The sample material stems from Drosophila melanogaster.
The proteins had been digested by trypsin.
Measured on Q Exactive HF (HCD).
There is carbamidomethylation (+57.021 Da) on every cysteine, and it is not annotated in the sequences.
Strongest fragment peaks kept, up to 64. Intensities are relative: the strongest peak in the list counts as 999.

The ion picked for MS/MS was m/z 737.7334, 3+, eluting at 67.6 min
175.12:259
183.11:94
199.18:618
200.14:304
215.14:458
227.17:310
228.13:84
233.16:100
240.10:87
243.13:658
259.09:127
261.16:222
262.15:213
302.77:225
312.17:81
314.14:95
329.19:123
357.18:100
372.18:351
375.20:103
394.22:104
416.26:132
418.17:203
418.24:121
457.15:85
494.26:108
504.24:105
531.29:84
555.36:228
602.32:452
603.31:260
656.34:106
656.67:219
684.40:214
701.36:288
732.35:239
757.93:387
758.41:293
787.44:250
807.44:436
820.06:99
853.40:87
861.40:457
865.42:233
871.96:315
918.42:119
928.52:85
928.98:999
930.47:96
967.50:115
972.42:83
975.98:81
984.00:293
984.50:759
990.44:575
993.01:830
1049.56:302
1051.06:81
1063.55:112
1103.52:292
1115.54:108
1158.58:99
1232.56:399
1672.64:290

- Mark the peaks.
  [(175.12, "y1"), (329.19, "y3"), (555.36, "y5"), (684.40, "y6"), (928.52, "y8"), (1158.58, "y10"), (701.36, "y12(2+)"), (807.44, "y14(2+)"), (871.96, "y15(2+)"), (928.98, "y16(2+)"), (993.01, "y17(2+)"), (1049.56, "y18(2+)"), (227.17, "b2"), (312.17, "y3-NH3"), (984.00, "y17-H2O(2+)"), (984.50, "y17-NH3(2+)"), (199.18, "a2")]

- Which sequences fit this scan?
  LLQNEVLSRDDMIELLGPR
ID confidence: confident, 99%

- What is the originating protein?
  AFG3 like matrix AAA peptidase subunit 2, isoform A (Afg3l2, Q8T4G5), residues 748 to 766.